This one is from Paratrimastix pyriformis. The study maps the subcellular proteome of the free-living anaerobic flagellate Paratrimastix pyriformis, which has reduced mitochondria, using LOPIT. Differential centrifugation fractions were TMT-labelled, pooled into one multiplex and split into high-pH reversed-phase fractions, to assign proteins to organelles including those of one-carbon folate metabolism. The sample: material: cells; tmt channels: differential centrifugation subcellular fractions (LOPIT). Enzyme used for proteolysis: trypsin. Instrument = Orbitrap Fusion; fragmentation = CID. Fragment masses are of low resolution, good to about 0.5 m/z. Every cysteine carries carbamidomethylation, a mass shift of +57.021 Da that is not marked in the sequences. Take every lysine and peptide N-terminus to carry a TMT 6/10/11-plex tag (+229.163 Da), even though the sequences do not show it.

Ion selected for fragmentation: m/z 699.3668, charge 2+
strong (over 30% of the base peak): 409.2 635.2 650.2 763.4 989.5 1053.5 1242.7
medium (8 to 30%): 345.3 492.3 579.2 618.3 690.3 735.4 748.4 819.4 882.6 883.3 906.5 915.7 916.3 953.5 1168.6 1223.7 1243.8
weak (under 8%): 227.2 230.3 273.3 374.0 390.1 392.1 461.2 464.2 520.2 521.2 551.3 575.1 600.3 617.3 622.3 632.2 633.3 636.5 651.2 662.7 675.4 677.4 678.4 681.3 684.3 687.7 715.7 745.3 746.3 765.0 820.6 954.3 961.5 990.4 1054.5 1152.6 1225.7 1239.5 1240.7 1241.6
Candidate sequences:
1. DFSAIPEYAR (0.99)
Mods: only the fixed ones
Cleavages seen: 8 of 9
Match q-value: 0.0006
Termini: one end was not made by the enzyme
Fragment assignments:
345.3: b1
392.1: y3-NH3
409.2: y3
464.2: a2
492.3: b2
520.2: y4-H2O
551.3: a3
579.2: b3
617.3: y5-H2O
618.3: y5-NH3
622.3: a4
632.2: b4-H2O
633.3: b4-NH3
635.2: y5
650.2: b4
651.2: b4 iso1
690.3: precursor-H2O 2+
735.4: a5
748.4: y6
763.4: b5
819.4: y7
906.5: y8
961.5: a7
989.5: b7
990.4: b7 iso1
1053.5: y9
1054.5: y9 iso1
1152.6: b8
1223.7: b9